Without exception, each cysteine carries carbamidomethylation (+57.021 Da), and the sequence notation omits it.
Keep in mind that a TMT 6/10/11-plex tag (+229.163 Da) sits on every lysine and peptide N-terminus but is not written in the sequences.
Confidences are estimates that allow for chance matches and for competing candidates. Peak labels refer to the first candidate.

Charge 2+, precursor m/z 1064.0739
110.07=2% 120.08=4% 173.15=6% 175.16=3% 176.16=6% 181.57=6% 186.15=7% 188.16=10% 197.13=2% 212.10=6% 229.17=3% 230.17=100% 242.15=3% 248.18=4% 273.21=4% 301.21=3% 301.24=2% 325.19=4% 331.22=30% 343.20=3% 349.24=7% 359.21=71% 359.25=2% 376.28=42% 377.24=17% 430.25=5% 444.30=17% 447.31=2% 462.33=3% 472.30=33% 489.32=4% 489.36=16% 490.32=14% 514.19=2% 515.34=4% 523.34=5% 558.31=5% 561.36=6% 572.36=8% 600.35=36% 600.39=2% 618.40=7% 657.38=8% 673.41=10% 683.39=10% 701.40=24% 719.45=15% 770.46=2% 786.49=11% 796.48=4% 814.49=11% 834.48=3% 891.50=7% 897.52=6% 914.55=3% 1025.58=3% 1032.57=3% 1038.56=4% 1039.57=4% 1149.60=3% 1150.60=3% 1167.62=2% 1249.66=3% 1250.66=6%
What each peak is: 120.08 = imm(F), 230.17 = whole tag, 242.15 = internal-IQ, 325.19 = internal-IQT-H2O, 331.22 = a1, 343.20 = internal-IQT, 359.21 = b1, 359.25 = y1-NH3, 376.28 = y1, 444.30 = a2, 472.30 = b2, 489.36 = y2, 572.36 = a3, 600.35 = b3, 600.39 = y3-H2O, 618.40 = y3, 673.41 = a4, 683.39 = b4-H2O, 701.40 = b4, 719.45 = y4, 786.49 = a5, 796.48 = b5-H2O, 814.49 = b5, 834.48 = y5, 891.50 = y6, 897.52 = b6-CH4SO, 1025.58 = b7-CH4SO, 1038.56 = y7, 1039.57 = y7 13C, 1149.60 = y8-NH3, 1150.60 = y8-NH3 13C, 1249.66 = y9-CH4SO
Best hit: EIQTIM(ox)QFGDTEIK (99%)
Modified residues: oxidation on M6; Elemental formula: C88[13C]8H157N19[15N]2O30S; Monoisotopic mass: 2126.1335 Da; Error: -0.1 ppm; Share of listed intensity explained: 76%; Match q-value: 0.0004; Protein: Heat shock 70 kDa protein 12A (Hspa12a, Q8K0U4); Position in protein: 641-654; Species: Mus musculus; Stretches of unproven order: M6-Q7

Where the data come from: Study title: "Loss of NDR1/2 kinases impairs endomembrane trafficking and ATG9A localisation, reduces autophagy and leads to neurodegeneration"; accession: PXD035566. The sample was sourced from Mus musculus. Sample details: strain: C57BL/6J background; material: hippocampus; time: postnatal day 20; extract: total proteome (phospho-enrichment flow-through), high-pH reversed-phase fraction; tmt mix: 5 control and 5 Ndr1/2 double knockout hippocampi; fraction: high-pH fraction 4. Digestion was done with trypsin. Instrument: Orbitrap Eclipse (fragmentation by HCD).